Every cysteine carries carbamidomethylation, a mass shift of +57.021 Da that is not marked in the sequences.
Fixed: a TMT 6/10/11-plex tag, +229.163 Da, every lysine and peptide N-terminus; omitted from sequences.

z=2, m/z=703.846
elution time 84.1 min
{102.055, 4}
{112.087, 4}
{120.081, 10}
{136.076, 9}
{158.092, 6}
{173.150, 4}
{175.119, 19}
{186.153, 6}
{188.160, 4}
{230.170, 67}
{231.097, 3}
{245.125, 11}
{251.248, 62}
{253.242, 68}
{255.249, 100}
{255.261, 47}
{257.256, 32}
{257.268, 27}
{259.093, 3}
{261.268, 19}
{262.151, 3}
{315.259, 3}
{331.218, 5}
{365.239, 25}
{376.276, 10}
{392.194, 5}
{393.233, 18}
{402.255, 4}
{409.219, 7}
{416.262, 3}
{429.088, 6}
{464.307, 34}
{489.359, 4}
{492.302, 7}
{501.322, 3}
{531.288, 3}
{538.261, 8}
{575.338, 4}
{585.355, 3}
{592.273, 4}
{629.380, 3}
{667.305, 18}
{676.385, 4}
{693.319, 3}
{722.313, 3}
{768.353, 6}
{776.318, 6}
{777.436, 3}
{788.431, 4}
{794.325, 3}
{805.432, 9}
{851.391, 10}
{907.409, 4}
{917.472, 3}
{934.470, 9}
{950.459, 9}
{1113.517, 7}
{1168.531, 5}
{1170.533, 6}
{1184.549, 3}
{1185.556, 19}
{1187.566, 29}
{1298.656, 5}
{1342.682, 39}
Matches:
1) YVM[+15.9949]TEEFSR (confidence 99%)
PTMs: oxidation on M3 | Bonds covered: 8 of 8 | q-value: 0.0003 | Precursor neutral mass: 1405.677 Da | Order taken from the database: none
Fragment assignments:
imm. E 102.055
imm. R-NH3 112.087
imm. F 120.081
imm. Y 136.076
y1-NH3 158.092
y1 175.119
cleaved tag 230.170
y2-NH3 245.125
y2 262.151
a1 365.239
y3-NH3 392.194
b1 393.233
y3 409.219
a2 464.307
b2 492.302
y4 538.261
b3-CH4SO 575.338
y5 667.305
b4-CH4SO 676.385
y6 768.353
b5-CH4SO 805.432
y7-CH4SO 851.391
b6-CH4SO 934.470
y8-CH4SO 950.459

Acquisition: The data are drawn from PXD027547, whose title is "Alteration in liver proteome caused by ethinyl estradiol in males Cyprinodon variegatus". Organism: Cyprinodon variegatus. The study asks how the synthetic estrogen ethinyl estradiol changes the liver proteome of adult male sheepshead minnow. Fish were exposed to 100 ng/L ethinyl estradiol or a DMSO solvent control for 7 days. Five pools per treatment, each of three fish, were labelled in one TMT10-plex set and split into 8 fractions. Conditions of this sample: run type: fraction series; material: liver; sex: male; TMT mix: 5 ethinyl estradiol 100 ng/L pools and 5 solvent control (DMSO) pools; time: 7 days exposure. Enzymatic digestion was performed using trypsin. The instrument used was LTQ Orbitrap Elite.